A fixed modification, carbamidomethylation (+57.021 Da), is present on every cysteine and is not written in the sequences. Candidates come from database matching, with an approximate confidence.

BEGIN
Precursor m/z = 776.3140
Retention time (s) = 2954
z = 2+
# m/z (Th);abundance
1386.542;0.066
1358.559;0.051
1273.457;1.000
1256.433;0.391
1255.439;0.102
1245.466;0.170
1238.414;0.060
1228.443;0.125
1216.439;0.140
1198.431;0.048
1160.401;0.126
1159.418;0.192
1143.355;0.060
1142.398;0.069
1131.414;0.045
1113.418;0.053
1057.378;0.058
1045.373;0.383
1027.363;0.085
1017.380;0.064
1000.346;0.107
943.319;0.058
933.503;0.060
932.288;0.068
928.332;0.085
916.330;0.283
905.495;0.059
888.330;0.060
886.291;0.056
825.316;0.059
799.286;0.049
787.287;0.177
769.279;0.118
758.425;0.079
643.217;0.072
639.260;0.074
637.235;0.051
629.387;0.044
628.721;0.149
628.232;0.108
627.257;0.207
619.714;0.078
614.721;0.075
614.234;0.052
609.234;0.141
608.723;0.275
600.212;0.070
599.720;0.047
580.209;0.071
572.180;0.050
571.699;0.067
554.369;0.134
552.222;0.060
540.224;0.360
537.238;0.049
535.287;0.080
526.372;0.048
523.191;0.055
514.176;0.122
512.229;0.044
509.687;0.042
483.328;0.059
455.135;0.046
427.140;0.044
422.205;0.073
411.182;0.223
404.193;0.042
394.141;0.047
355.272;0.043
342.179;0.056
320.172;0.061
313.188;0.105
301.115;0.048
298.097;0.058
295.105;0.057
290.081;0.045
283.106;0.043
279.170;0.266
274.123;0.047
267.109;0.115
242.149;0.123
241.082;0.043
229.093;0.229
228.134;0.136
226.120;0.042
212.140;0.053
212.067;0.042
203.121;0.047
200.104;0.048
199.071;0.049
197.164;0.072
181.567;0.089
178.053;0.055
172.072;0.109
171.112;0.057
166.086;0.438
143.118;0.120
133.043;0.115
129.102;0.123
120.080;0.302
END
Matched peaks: y1+ 166.086, y2+ 279.170, b2+ 274.123, b3+ 411.182, b4+ 540.224, b5+ 627.257, b6+ 787.287, b7+ 916.330, b8+ 1045.373, b8++ 523.191, b9+ 1159.418, b9++ 580.209, b10+ 1216.439, b10++ 608.723, b11+ 1273.457, b11++ 637.235, b12+ 1386.542, b6-H2O+ 769.279, b8-H2O+ 1027.363, b9-NH3+ 1142.398, b9-NH3++ 571.699, b10-H2O+ 1198.431, b10-H2O++ 599.720, b10-NH3++ 600.212, b11-H2O+ 1255.439, b11-NH3+ 1256.433, b11-H2O++ 628.232, b11-NH3++ 628.721, a4+ 512.229, a7+ 888.330, a8+ 1017.380, a9+ 1131.414, a11+ 1245.466, internal GL-CO 143.118, internal GL 171.112, internal NG 172.072, internal GGL 228.134, internal NGG 229.093, internal HE 267.109, internal ENG-H2O 283.106, internal CE 290.081, internal CH 298.097, internal ENG 301.115, internal NGGL 342.179, internal CHE 427.140, internal CHES 514.176, F immonium 120.080, C(cam) immonium 133.043
Rank 1: LCHESCEENGGLF
P(correct): 99%
Modifications: only the fixed ones | Elemental formula: C63H94N18O24S2 | Theoretical neutral mass: 1550.6130 Da | Mass error: +0.3 ppm | Bond coverage: 11 of 12 | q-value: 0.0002 | Source protein: Peroxisomal multifunctional enzyme type 2 (HSD17B4, P51659) | Organism: Homo sapiens | Neutral mass: 1550.613 Da

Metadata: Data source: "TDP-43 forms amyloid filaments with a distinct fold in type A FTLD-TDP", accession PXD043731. The sample comes from Homo sapiens. Cleaved with chymotrypsin. Spectra were acquired by HCD fragmentation; the instrument was Orbitrap Eclipse.